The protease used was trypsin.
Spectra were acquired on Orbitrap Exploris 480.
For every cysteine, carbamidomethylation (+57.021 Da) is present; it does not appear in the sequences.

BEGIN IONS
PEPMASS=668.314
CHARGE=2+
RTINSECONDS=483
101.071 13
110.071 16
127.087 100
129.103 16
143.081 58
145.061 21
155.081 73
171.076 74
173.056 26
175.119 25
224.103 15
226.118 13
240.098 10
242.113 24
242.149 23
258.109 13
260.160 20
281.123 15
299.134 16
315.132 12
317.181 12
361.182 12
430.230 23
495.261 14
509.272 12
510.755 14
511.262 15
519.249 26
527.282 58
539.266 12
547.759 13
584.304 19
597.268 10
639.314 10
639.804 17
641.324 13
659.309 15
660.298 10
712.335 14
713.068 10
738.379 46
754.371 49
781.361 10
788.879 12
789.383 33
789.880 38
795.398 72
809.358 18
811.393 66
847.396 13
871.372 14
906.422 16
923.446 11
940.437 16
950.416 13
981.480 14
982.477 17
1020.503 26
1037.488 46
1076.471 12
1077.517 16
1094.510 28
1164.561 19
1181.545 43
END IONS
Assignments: none
Suggested sequence: none found
Precursor neutral mass: 1334.613 Da